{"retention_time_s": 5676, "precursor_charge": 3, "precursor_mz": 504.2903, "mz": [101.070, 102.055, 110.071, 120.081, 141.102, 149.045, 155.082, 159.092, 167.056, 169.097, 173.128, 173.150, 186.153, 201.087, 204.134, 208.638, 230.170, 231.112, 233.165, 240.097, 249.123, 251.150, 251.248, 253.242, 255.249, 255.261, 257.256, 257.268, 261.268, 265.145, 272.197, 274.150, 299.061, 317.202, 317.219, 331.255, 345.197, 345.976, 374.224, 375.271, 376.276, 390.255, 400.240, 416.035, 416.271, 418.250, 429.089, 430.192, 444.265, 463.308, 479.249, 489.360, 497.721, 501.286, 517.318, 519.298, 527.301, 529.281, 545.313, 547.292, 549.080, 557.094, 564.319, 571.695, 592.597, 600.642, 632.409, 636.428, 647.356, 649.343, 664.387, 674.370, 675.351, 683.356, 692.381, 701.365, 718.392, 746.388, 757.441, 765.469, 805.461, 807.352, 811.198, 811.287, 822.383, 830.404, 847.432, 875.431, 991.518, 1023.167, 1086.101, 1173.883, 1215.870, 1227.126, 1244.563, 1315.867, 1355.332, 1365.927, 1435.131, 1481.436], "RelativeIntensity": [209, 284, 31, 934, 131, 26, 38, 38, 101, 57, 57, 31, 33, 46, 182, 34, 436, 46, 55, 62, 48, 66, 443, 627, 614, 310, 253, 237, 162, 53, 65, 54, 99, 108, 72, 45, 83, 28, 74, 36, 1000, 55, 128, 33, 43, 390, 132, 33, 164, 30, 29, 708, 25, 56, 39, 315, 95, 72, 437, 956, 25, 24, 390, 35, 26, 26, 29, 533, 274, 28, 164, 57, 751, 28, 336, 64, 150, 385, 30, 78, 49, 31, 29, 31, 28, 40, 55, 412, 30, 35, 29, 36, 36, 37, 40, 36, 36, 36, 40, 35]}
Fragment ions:
376.276 → y1 +K[TMT6plex]
489.360 → y2 +L
636.428 → y3 +F
765.469 → y4 +E
317.202 → b1 +[TMT6plex]-S
418.250 → b2 +T
547.292 → b3 +E
675.351 → b4 +Q
746.388 → b5 +A
875.431 → b6 +E
400.240 → b2-H2O
529.281 → b3-H2O
390.255 → a2
519.298 → a3
647.356 → a4
718.392 → a5
847.432 → a6
201.087 → AE internal
430.192 → TEQA internal
101.070 → immonium Q
102.055 → immonium E
120.081 → immonium F
230.170 → tag ion
Top hit: [TMT6plex]-STEQAEFLK[TMT6plex] [secure, 99%]
Elemental formula: C62[13C]8H113N13[15N]2O21 | Calculated mass: 1509.8445 Da | Error: +3.1 ppm | Backbone bonds with an ion: 8 of 8 | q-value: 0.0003 | Neutral mass: 1509.849 Da

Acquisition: The biological material was derived from Cyprinodon variegatus. Recorded for this sample: run type: fraction series; material: liver; sex: male; TMT mix: 5 ethinyl estradiol 100 ng/L pools and 5 solvent control (DMSO) pools; time: 7 days exposure. Proteins were proteolysed with trypsin. The mass spectrometer was LTQ Orbitrap Elite.